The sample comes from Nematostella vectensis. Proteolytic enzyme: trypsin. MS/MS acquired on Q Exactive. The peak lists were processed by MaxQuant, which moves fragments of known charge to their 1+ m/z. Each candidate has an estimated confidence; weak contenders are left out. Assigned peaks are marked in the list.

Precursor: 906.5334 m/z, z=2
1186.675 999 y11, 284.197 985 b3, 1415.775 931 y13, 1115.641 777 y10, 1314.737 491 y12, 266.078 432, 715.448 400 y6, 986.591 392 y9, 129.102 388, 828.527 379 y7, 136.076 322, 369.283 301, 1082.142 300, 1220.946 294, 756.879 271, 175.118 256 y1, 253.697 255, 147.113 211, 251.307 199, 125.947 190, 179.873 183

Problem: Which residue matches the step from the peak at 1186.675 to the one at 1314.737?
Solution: Observed 128.062, residue mass 128.059, matched to glutamine (Q).

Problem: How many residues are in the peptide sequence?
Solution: Residue count: 17.

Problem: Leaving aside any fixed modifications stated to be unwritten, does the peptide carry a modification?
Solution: No modifications to list.

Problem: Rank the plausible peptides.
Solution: IGLITQAESAISLLNLR, secure

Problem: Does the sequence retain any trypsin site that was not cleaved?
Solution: The peptide contains none.

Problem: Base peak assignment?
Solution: The signal at m/z 1186.675 is annotated y11: the last 11 residues (AESAISLLNLR), charge 1+.